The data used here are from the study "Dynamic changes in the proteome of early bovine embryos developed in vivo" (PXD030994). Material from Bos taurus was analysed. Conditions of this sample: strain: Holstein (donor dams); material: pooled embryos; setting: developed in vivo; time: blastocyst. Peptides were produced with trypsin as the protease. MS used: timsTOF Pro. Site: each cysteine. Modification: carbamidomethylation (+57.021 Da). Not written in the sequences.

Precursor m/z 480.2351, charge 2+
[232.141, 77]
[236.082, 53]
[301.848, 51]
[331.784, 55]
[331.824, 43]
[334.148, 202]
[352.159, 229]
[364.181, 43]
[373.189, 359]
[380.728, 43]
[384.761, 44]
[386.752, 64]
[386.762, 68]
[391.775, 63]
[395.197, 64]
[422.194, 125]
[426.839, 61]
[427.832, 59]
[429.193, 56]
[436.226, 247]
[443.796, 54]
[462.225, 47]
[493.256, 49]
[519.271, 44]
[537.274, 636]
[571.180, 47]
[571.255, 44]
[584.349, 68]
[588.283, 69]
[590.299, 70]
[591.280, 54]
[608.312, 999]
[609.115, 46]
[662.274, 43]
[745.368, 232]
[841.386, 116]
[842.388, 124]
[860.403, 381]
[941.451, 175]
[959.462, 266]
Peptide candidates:
#1 VDHATGFGR (prob. 99%)
Formula: C41H62N14O13; Monoisotopic mass: 958.4621 Da; Intensity explained: 73%; Cleavages seen: 6 of 8; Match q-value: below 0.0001; From protein: Glyoxalase domain-containing protein 4 (GLOD4, A0AAF6DM94); Position in protein: 193-201; Organism: Bos taurus; Observed mass: 958.456 Da; Stretches of unproven order: G6-F7, G8-R9
Identified fragments: 608.312: y6, 537.274: y5, 860.403: y8, 373.189: y7++, 959.462: p, 436.226: y4, 745.368: y7, 352.159: b3, 334.148: b3-H2O, 422.194: y8-NH3++, 842.388: y8-H2O, 232.141: y2, 590.299: y6-H2O, 591.280: y6-NH3, 519.271: y5-H2O, 364.181: y7-H2O++